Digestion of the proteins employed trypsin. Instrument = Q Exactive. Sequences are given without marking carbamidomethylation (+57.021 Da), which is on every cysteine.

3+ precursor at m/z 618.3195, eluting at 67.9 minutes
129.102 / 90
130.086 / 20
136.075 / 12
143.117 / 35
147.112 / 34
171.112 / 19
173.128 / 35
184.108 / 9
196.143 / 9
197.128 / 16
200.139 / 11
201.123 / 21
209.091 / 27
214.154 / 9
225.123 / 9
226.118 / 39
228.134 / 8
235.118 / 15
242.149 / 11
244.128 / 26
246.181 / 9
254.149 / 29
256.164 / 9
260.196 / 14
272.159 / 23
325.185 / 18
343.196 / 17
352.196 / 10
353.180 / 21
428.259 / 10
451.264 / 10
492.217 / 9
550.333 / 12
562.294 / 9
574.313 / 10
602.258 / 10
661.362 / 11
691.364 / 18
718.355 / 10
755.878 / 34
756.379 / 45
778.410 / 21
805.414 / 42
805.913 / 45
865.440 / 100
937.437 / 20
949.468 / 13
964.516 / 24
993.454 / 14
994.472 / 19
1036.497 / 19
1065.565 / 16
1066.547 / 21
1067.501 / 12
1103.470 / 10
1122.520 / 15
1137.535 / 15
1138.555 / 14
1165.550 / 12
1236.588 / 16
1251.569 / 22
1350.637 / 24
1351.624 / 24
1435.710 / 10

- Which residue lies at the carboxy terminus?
  Lysine, i.e. K.

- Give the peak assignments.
  147.112 is y1 +K | 260.196 is y2 +L | 574.313 is y5 +EAN | 949.468 is y8 +PYD | 691.364 is y11^2+ +YLR | 755.878 is y12^2+ +E | 805.414 is y13^2+ +V | 244.128 is b2 +DK | 343.196 is b3 +V | 129.102 is y1-18 | 130.086 is y1-17 | 226.118 is b2-18 | 325.185 is b3-18 | 562.294 is internal EYLR | 136.075 is Imm-Y | 756.379 is y12^2+ iso1 | 805.913 is y13^2+ iso1

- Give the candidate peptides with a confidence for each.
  {"DKVEYLRPYDEANLK": "almost certain"}
Likely also present: GITVSSNMSIVK (2+, m/z 618.34): 171.112 is b2 | 246.181 is y2 | 272.159 is b3 | 778.410 is y7 | 865.440 is y8 | 964.516 is y9 | 1065.565 is y10